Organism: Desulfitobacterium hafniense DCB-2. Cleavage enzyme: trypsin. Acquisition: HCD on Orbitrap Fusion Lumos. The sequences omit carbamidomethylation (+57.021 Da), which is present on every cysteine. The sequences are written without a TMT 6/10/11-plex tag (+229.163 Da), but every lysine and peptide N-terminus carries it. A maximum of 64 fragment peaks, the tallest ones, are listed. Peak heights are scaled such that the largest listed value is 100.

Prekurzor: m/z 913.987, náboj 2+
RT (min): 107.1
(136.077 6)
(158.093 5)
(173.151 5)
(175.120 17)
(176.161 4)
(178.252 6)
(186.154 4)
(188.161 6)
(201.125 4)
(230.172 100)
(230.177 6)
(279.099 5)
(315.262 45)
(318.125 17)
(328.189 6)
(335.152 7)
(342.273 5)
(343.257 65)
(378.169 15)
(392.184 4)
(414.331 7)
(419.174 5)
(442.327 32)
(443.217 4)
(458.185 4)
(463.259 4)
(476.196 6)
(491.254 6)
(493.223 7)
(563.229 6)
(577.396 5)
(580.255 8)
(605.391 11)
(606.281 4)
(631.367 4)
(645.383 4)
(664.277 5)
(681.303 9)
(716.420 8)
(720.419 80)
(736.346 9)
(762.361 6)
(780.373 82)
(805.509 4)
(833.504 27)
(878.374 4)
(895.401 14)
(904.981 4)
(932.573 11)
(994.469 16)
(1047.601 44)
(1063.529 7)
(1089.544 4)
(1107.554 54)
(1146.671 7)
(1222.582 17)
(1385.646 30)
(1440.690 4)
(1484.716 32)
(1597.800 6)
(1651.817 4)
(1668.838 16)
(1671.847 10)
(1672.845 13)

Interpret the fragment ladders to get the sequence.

The precursor ion at m/z 913.987 carries charge 2+, so its neutral mass is 1825.959 Da.

Take water plus a proton (19.018) as the start and read the y series from the C-terminus:
y1 175.120: +156.102 = R
y2 335.152: +160.032 = C(+57.02)
y4 493.223: +158.071 = possibly A + S, or G + T
y5 580.255: +87.032 = S
y6 681.303: +101.048 = T
y7 780.373: +99.070 = V
y8 895.401: +115.028 = D
y9 994.469: +99.068 = V
y10 1107.554: +113.085 = L/I
y11 1222.582: +115.028 = D
y12 1385.646: +163.064 = Y
y13 1484.716: +99.070 = V
What remains between the final y ion and the whole peptide (MH+)? 342.25 = L/I with the terminal +229.16

Reading the b ions from the N-terminus, with a proton (1.007) as the start:
b1 343.257: +342.250 = L/I with the terminal +229.16
b2 442.327: +99.070 = V
b3 605.391: +163.064 = Y
b4 720.419: +115.028 = D
b5 833.504: +113.085 = L/I
b6 932.573: +99.069 = V
b7 1047.601: +115.028 = D
b8 1146.671: +99.070 = V

Partial sequence: LVYDLVDVTS(158.071 Da)CR. Read L as L or I.

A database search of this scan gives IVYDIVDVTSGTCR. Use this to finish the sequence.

- GT: calculated 158.069, observed 158.071
Whole peptide: calculated 1825.945 Da, measured 1825.959.

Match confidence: 99%
Explained peaks:
imm Y	136.08
y_1-NH3	158.09
y_1	175.12
int VT	201.13
intact tag	230.17
int YD	279.10
a_1	315.26
y_2-NH3	318.13
int DIV	328.19
y_2	335.15
b_1	343.26
int VYD	378.17
int YDI	392.18
a_2	414.33
y_3-NH3	419.17
b_2	442.33
int DIVD	443.22
y_4-NH3	476.20
int VYDI	491.25
y_4	493.22
y_5-NH3	563.23
a_3	577.40
y_5	580.26
b_3	605.39
y_6-NH3	664.28
y_6	681.30
b_4	720.42
y_7-H2O	762.36
y_7	780.37
a_5	805.51
b_5	833.50
y_8-NH3	878.37
y_8	895.40
precursor-H2O 2+	904.98
b_6	932.57
y_9	994.47
b_7	1047.60
y_10-H2O	1089.54
y_10	1107.55
b_8	1146.67
y_11	1222.58
y_12	1385.65
y_13	1484.72